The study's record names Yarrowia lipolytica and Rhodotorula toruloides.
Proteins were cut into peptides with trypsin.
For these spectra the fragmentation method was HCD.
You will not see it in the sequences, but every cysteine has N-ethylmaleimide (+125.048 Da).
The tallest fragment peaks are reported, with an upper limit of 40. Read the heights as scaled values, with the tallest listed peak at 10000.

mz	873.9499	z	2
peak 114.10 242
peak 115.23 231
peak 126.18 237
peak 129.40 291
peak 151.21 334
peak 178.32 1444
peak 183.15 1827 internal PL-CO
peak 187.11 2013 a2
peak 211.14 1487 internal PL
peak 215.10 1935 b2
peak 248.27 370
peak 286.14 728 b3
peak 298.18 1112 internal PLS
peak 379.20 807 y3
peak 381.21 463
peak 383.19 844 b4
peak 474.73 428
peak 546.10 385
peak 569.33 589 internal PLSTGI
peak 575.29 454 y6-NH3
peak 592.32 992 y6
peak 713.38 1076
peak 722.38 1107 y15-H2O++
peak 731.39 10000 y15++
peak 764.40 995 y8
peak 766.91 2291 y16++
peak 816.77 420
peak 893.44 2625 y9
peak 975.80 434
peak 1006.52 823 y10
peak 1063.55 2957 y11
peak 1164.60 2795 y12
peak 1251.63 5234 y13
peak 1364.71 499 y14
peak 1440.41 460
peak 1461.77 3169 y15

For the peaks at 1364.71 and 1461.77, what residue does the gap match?
Gap 97.06: proline (P), residue mass 97.05.

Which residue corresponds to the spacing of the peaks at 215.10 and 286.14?
The gap comes to 71.04. The residue that fits is alanine (A), residue mass 71.04.

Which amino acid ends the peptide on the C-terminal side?
That is lysine (K).

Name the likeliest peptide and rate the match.
* DVAPLSTGIETAGGVMTK, probability 0.99

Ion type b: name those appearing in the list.
b2, b3 and b4.

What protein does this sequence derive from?
Heat shock protein 70 family (AAT19DRAFT_9983, A0A2T0A1H5, Rhodotorula toruloides), residues 394 to 411; number of other genes with the same peptide: 3.

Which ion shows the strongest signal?
The ion y15++ accounts for m/z 731.39: the last 15 residues (PLSTGIETAGGVMTK), charge 2+.

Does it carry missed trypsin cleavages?
None present.